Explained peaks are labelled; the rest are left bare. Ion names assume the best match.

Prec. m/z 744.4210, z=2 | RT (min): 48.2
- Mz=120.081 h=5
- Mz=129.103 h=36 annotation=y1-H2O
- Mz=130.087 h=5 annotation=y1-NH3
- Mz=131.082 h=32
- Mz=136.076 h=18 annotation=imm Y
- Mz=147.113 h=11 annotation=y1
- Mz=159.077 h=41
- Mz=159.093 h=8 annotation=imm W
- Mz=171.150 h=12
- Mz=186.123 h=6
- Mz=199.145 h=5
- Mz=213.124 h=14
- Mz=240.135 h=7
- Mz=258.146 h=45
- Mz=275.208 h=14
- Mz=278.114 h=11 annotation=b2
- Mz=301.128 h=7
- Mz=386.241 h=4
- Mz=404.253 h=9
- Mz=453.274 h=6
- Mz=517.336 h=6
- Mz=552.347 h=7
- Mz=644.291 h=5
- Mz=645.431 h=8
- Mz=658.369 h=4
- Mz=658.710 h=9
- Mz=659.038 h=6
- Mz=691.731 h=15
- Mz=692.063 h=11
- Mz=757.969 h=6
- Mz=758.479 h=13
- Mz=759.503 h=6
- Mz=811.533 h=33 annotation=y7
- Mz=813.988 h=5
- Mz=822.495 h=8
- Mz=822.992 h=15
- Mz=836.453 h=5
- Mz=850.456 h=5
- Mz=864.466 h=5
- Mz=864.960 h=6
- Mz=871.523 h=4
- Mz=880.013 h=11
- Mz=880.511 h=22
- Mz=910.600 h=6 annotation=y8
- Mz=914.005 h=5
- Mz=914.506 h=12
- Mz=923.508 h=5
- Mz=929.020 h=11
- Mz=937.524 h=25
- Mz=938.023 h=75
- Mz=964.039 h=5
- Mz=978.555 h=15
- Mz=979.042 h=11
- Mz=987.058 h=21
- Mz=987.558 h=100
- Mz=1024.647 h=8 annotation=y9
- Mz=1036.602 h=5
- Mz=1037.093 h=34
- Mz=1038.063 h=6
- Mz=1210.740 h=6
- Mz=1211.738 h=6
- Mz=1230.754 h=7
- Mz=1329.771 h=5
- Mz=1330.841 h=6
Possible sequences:
#1 YNWNVPILEVLK, probability 90%
Chemical formula: C72H110N16O18
Calculated mass: 1486.8184 Da
Mass error: +6.1 ppm
Intensity explained: 15%
Bonds covered: 5 of 11
From protein: Conserved archaeal protein (MMP0083, Q6M135)
Residues: 168-179
Taxon: Methanococcus maripaludis
Neutral mass: 1486.827 Da
Order not shown by the fragments: Y1-N2, P6-L11

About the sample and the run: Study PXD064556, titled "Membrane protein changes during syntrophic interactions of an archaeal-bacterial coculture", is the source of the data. Species in the dataset: Nitratidesulfovibrio vulgaris str. Hildenborough and Methanococcus maripaludis S2. The sample: treatment: monoculture; material: whole cells; medium: CCMA medium, anaerobic, 37 °C; time: stationary phase. The digestion used trypsin. Fragmentation: HCD; instrument: Orbitrap Exploris 480.